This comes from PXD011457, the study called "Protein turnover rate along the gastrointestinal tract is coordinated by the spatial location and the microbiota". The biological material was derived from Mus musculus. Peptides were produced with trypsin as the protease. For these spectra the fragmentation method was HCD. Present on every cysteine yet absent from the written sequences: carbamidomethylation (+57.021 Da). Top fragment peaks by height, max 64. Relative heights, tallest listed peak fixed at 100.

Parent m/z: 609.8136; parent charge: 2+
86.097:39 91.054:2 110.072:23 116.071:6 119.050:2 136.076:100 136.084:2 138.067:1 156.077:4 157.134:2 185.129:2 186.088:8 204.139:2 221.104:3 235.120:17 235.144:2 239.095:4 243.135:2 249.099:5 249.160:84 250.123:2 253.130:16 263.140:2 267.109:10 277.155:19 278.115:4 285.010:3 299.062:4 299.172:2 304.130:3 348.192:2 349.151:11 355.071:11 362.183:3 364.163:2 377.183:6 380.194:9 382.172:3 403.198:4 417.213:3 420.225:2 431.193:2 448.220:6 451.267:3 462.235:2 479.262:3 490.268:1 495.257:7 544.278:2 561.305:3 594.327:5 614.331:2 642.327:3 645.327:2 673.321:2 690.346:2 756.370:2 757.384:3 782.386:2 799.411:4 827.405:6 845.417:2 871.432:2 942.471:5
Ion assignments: 116.071: y1 +P, 253.130: y2 +H, 382.172: y3 +E, 495.257: y4 +L, 594.327: y5 +V, 757.384: y6 +Y, 871.432: y7 +N, 942.471: y8 +A, 277.155: b2 +YI, 348.192: b3 +A, 462.235: b4 +N, 235.120: y2-H2O, 364.163: y3-H2O, 249.160: a2, 157.134: int. IA-CO, 185.129: int. IA, 186.088: int. AN, 235.144: int. YV-CO, 243.135: int. LE, 249.099: int. EH-H2O, 263.140: int. YV, 267.109: int. EH, 278.115: int. NY, 299.172: int. IAN, 349.151: int. ANY, 362.183: int. LEH-H2O, 377.183: int. NYV, 380.194: int. LEH, 448.220: int. ANYV, 479.262: int. VLEH, 490.268: int. NYVL, 86.097: immonium L/I, 110.072: immonium H, 136.076: immonium Y
Sequence: YIANYVLEHP
P(correct): 0.99
Also possible: none
Mods: none
Precursor mass error: +3.7 ppm
Explained intensity: 82%
Backbone bonds with an ion: 8 of 9
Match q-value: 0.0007
Protein: Carboxypeptidase B (Cpb1, B2RS76)
Position in protein: 405-414
Measured neutral mass: 1217.613 Da
Specificity: one end was not made by the enzyme
Residues the ladder does not order: Y1-I2